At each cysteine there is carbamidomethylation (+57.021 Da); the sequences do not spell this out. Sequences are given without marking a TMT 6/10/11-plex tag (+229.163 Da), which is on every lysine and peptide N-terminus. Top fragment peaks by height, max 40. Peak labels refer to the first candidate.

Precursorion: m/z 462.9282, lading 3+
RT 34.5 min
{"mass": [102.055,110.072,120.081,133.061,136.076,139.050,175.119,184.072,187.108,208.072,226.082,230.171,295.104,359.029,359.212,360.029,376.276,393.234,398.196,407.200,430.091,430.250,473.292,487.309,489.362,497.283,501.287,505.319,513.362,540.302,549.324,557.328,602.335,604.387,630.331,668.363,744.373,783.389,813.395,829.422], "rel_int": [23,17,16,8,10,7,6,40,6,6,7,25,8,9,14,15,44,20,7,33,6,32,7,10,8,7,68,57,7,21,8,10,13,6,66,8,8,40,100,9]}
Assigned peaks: 376.276 is y1, 505.319 is y2, 604.387 is y3, 393.234 is b1, 540.302 is b2, 668.363 is b3, 783.389 is b4, 487.309 is y2-H2O, 102.055 is immonium E, 120.081 is immonium F, 136.076 is immonium Y, 230.171 is whole tag
Plausible peptides:
- YFQDVEK: confident, 99%
Calculated mass: 1385.7597 Da; Matched intensity: 35%; Cleavages seen: 6 of 6; Taxon: Rattus norvegicus; Stretches of unproven order: none

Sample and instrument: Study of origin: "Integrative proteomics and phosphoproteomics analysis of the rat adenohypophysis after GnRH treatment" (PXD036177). This sample is of Rattus norvegicus origin. Sample details: material: adenohypophysis; multiplexed conditions: negative control and GnRH (gonadorelin) treated. Digestion: trypsin. Spectra were recorded on Q Exactive HF using HCD fragmentation.